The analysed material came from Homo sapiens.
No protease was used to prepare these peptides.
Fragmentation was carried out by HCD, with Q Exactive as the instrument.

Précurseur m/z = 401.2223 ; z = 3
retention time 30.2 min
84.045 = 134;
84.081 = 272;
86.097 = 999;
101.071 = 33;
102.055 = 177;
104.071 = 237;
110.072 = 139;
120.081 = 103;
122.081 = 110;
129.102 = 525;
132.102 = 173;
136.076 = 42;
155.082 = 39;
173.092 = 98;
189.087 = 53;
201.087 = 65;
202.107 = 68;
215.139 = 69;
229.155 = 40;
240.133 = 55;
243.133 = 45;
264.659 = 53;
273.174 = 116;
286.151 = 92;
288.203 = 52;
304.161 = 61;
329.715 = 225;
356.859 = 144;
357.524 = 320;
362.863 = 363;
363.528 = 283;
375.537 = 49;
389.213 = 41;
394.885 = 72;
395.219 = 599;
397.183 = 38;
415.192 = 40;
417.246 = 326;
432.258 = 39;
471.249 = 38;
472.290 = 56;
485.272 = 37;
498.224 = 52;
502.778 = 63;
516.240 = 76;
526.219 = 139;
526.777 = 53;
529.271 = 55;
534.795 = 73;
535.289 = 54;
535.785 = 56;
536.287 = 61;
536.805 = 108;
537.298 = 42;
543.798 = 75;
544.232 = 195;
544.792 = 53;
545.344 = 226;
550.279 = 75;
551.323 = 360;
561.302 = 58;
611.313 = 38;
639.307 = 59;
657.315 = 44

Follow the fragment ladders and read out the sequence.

The precursor, m/z 401.2223 with charge state 3+, has neutral mass 1200.645 Da.

We read the y series from the C-terminus, starting from water plus a proton (19.018):
y1 132.102: +113.084 = L/I
y2 288.203: +156.101 = R
y3 417.246: +129.043 = E
y4 545.344: +128.098 = K
From the final y ion to the whole peptide (MH+): 656.31 = a gap, left open

From the N-terminus, the b series, with one proton (1.007) as its origin:
b(n) 415.192: +414.185 = a gap, left open
b(n) 544.232: +129.040 = E
b(n) 657.315: +113.083 = L/I

Sequence with mass gaps: [gap 414.185]ELKERL. L = Leu or Ile.

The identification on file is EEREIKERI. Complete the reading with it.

The gap of 414.185 is EER, calculated 414.186.
The whole peptide comes to 1200.646 Da, against 1200.645 measured.

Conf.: near certain, 99%
Labelled peaks: immonium L/I 86.097 | precursor-H2O^3+ 395.219 | y3 417.246 | immonium K-NH3 84.081 | y4 545.344 | y5^2+ 329.715 | b4 544.232 | a1 102.055 | y1 132.102 | b4-H2O 526.219 | immonium E-H2O 84.045 | y4^2+ 273.174 | y8^2+ 536.805 | ER internal 286.151 | a4 516.240 | EI-CO internal 215.139 | b8^2+ isotope 536.287 | b5-H2O 639.307 | b8^2+ 535.785 | y7^2+ 472.290 | y4-NH3^2+ 264.659 | b8-H2O^2+ 526.777 | y2 288.203 | EI internal 243.133 | b5 657.315 | b3 415.192 | b3-H2O 397.183